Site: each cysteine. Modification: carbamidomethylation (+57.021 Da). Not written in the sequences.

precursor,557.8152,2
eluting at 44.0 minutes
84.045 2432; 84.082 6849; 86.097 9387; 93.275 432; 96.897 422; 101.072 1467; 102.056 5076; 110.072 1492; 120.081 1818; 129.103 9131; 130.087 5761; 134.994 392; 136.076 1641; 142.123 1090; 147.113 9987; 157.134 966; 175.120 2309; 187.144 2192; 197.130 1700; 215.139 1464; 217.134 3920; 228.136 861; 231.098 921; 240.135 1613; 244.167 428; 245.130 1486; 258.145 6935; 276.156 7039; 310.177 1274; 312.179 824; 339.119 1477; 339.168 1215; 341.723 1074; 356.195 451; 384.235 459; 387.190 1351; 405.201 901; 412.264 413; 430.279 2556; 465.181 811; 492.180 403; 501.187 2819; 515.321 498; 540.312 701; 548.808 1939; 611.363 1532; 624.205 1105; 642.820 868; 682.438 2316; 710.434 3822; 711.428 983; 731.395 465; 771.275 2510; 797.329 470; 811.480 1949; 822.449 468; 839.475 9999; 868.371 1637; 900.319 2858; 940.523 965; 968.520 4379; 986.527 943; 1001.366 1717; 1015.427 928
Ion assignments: 147.11 -> y1 +K | 276.16 -> y2 +E | 405.20 -> y3 +E | 731.40 -> y6 +LNV | 228.14 -> b3 +GAV | 384.24 -> b4 +R | 611.36 -> b6 +LN | 710.43 -> b7 +V | 839.48 -> b8 +E | 968.52 -> b9 +E | 129.10 -> y1-H2O | 130.09 -> y1-NH3 | 258.15 -> y2-H2O | 387.19 -> y3-H2O | 822.45 -> b8-NH3 | 101.07 -> a2 | 682.44 -> a7 | 811.48 -> a8 | 940.52 -> a9 | 548.81 -> p-H2O++ | 84.05 -> imm(E-H2O) | 84.08 -> imm(K-NH3) | 86.10 -> imm(L/I) | 102.06 -> imm(E)
First choice: GAVRLNVEEK, near certain
Theoretical neutral mass: 1113.6142 Da
Precursor mass error: +1.5 ppm
Bonds covered: 6 of 9
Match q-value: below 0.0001
Organism: Mus musculus
Measured neutral mass: 1113.616 Da

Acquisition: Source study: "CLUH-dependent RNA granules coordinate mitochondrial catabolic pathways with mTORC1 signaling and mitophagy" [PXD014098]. The origin of the sample is Mus musculus. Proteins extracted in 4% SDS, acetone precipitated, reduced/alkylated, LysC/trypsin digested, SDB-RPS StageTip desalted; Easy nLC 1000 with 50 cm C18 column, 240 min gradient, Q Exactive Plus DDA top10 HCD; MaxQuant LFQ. The sample: material: primary hepatocytes; genotype: liver-specific Cluh knockout. Digested with trypsin. Spectra were acquired by HCD fragmentation.